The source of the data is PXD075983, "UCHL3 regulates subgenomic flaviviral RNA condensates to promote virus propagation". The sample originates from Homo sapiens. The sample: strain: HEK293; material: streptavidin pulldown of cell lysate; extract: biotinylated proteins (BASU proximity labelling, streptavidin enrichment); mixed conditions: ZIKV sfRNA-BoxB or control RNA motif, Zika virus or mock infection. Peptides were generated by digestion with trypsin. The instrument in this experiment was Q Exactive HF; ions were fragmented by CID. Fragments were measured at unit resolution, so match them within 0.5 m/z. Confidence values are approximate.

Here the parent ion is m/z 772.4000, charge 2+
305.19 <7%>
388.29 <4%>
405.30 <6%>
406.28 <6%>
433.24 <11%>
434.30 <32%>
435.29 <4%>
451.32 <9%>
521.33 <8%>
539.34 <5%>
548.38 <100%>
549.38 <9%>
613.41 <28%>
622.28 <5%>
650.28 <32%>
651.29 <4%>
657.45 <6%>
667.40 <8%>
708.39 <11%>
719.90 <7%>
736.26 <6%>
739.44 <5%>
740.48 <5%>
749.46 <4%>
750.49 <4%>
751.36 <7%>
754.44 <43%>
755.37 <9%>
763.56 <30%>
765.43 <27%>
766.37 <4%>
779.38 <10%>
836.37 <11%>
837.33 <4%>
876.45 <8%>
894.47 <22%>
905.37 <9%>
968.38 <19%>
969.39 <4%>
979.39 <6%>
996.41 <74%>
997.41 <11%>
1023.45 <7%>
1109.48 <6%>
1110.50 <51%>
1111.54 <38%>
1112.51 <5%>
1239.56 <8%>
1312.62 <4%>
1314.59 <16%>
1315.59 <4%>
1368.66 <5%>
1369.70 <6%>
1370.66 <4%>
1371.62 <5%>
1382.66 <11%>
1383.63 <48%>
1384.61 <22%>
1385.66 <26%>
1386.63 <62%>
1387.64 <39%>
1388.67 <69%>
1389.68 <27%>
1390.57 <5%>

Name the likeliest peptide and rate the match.
(+304.21)-ESEEGC(+57.02)PK(+304.21), almost certain, 99%

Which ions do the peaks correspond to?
{"406.28": "a1", "433.24": "y1-H2O", "434.30": "b1", "435.29": "b1+i", "451.32": "y1", "521.33": "b2", "548.38": "y2", "549.38": "y2+i", "622.28": "a3", "650.28": "b3", "651.29": "b3+i", "708.39": "y3", "751.36": "a4", "763.56": "precursor-H2O^2", "765.43": "y4", "766.37": "y4+i", "779.38": "b4", "836.37": "b5", "837.33": "b5+i", "876.45": "y5-H2O", "894.47": "y5", "968.38": "a6", "979.39": "b6-NH3", "996.41": "b6", "997.41": "b6+i", "1023.45": "y6", "1110.50": "y7", "1111.54": "y7+i"}

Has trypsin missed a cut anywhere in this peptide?
Missed cleavages: none.

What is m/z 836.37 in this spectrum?
The ion b5 gives the peak at m/z 836.37; it corresponds to the first 5 residues (ESEEG), charge 1+.

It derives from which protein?
17S U2 SnRNP complex component HTATSF1 (HTATSF1, O43719), residues 466 to 473.